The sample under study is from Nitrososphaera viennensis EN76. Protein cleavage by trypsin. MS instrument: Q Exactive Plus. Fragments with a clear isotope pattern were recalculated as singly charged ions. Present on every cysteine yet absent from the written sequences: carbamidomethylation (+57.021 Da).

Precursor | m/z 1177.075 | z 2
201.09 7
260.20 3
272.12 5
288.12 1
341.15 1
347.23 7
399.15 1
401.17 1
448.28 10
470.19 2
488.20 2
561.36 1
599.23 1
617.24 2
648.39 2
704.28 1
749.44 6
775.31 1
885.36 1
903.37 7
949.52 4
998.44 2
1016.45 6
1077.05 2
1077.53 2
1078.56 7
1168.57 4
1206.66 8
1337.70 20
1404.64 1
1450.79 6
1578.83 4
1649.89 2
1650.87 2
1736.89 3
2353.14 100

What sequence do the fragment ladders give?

The precursor's neutral mass is 2352.135 Da, given m/z 1177.075 and charge 2+.

Stepping through the y ions from the C-terminus, beginning from water plus a proton (19.018):
y2 260.20: +241.18 = a gap that fits K + L/I (order open)
y3 347.23: +87.03 = S
y4 448.28: +101.05 = T
y5 561.36: +113.08 = L/I
y6 648.39: +87.03 = S
y7 749.44: +101.05 = T
y9 949.52: +200.08 = a gap that fits A + E (order open)
y10 1078.56: +129.04 = E
y11 1206.66: +128.10 = K
y12 1337.70: +131.04 = M
y13 1450.79: +113.09 = L/I
y15 1649.89: +199.10 = a gap that fits A + Q (order open)
MH+ exceeds the last y ion by 703.25, corresponding to a gap, left open

b ladder from the N-terminus, baseline proton = 1.007:
b2 201.09: +200.08 = a gap that fits A + E (order open)
b3 272.12: +71.03 = A
b4 401.17: +129.05 = E
b5 488.20: +87.03 = S
b6 617.24: +129.04 = E
b7 704.28: +87.04 = S
b8 775.31: +71.03 = A
b9 903.37: +128.06 = Q
b10 1016.45: +113.08 = L/I
b? 1404.64: +388.19 = a gap, left open

So far the sequence reads [200.08]AESESAQLMKE[200.08]TSLTS[241.18], with masses in place of the unread parts. L = Leu or Ile.

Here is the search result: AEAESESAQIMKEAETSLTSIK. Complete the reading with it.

200.08 = AE (calculated 200.080)
200.08 = AE (calculated 200.080)
241.18 = IK (calculated 241.179)
The peptide's calculated mass is 2352.137 Da.

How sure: 99%
Peak assignments:
ion	m/z
b2	201.09
y2	260.20
b3	272.12
internal AES	288.12
y3	347.23
b4	401.17
y4	448.28
b5-18	470.19
b5	488.20
y5	561.36
b6-18	599.23
b6	617.24
y6	648.39
b7	704.28
y7	749.44
b8	775.31
b9-18	885.36
b9	903.37
y9	949.52
b10-18	998.44
b10	1016.45
y20(2+)	1077.05
y10	1078.56
prec-17(2+)	1168.57
y11	1206.66
y12	1337.70
b13	1404.64
y13	1450.79
y14	1578.83
y15	1649.89
y16	1736.89
prec	2353.14